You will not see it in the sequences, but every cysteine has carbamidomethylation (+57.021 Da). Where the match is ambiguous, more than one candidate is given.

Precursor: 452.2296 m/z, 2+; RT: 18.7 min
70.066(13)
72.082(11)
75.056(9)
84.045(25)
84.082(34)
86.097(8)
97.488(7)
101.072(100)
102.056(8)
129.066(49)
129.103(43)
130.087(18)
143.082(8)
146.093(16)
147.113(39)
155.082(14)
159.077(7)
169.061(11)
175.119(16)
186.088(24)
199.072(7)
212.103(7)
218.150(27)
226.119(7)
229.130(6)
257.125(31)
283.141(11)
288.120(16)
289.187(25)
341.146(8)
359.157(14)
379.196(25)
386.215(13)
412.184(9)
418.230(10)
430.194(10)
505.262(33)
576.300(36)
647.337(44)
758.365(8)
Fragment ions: 147.11: y1, 218.15: y2, 289.19: y3, 418.23: y4, 505.26: y5, 576.30: y6, 647.34: y7, 129.07: b2, 257.13: b3, 129.10: y1-H2O, 130.09: y1-NH3, 758.37: y8-NH3, 379.20: y8-H2O(2+), 101.07: a2, 229.13: a3, 143.08: internal AA, 159.08: internal AS, 186.09: internal GQ, 288.12: internal ASE, 359.16: internal AASE, 84.05: imm. E-H2O, 84.08: imm. K-NH3, 102.06: imm. E
Interpretation: AGQAASEAAK - 99%
Modified residues: none | Molecular formula: C36H62N12O15 | Calculated monoisotopic mass: 902.4458 Da | Error: -1.2 ppm | Bonds covered: 8 of 9 | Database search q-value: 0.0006 | Specificity: one end was not made by the enzyme | Residues whose order the peaks leave open: A1-G2

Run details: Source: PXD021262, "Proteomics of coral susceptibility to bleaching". Experimental condition: organism: Montipora capitata; material: coral tissue and skeletal matrix. The proteins underwent trypsin digestion. Run on Q Exactive, fragmented with HCD.